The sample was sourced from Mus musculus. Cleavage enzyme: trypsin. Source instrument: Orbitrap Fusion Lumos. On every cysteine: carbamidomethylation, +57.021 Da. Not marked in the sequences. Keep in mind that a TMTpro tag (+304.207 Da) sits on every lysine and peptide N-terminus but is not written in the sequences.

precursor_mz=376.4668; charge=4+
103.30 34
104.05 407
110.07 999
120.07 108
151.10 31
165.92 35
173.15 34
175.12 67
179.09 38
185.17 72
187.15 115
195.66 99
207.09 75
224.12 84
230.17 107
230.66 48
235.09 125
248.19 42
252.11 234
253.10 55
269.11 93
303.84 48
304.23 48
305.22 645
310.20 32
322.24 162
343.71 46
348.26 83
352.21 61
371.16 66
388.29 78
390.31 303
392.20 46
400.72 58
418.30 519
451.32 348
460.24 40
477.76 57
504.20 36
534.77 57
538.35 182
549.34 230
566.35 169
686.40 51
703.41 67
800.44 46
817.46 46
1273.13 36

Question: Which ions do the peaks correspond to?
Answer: 451.32 y1 +K; 566.35 y2 +D; 703.41 y3 +H; 352.21 y3++; 817.46 y4 +N; 477.76 y5++ +H; 418.30 b1 +I; 549.34 b2 +M; 686.40 b3 +H; 343.71 b3++; 800.44 b4 +N; 400.72 b4++; 534.77 y6-NH3++; 392.20 b4-NH3++; 460.24 b5-H2O++; 390.31 a1; 224.12 HN-CO internal; 252.11 HN internal; 253.10 HD internal; 269.11 MH internal; 104.05 imm(M); 110.07 imm(H); 305.22 intact tag

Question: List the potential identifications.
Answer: IMHNHDK [99%]

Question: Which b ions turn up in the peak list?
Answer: b1, b2, b3 and b4.

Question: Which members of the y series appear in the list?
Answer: y1, y2, y3, y4 and y5.

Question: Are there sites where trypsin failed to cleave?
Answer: Missed cleavages: none.

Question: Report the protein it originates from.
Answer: Phosphatidylinositol 3-kinase regulatory subunit alpha (Pik3r1, P26450), residues 524 to 530.